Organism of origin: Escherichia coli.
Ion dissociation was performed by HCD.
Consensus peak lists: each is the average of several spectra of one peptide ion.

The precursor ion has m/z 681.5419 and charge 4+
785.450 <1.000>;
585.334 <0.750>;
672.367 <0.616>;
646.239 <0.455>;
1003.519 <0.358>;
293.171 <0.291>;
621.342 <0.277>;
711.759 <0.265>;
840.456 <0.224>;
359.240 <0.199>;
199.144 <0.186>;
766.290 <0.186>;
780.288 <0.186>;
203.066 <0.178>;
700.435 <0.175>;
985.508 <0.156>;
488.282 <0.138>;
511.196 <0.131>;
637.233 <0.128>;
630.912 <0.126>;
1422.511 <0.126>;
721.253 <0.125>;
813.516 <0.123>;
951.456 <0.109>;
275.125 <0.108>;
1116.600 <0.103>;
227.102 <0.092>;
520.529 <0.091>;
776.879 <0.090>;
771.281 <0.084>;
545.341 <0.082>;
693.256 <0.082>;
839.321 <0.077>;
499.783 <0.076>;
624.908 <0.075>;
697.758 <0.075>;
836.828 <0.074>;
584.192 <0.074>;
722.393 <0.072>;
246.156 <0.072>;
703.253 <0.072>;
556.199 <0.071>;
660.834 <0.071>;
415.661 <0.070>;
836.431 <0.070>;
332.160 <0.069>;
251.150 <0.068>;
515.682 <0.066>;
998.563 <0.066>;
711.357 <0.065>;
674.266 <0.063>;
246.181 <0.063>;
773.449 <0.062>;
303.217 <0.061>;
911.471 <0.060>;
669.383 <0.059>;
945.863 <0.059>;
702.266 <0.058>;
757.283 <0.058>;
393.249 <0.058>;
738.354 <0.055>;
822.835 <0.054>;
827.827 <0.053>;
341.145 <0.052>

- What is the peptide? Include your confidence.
    SDEDHHHGDFNMH(ph)LWLSPEIAR, confident, 99%

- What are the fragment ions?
  203.066	b2
227.102	PE internal
246.156	y2
275.125	HH internal
293.171	y5(2+)
359.240	y3
488.282	y4
515.682	b9(2+)
556.199	a5
584.192	b5
585.334	y5
637.233	b11-H2O(2+)
646.239	b11(2+)
672.367	y6
693.256	a6
711.759	b12(2+)
721.253	b6
785.450	y7
1422.511	b12

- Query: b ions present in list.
  b2, b5, b6, b9, b11 and b12.

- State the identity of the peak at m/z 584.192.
  That peak, m/z 584.192, is b5: the first 5 residues (SDEDH), charge 1+.

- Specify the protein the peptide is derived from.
  High-affinity zinc uptake system protein ZnuA (znuA, P39172), residues 131 to 152.

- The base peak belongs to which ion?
  m/z 785.450 is due to y7, that is, the last 7 residues (LSPEIAR), charge 1+.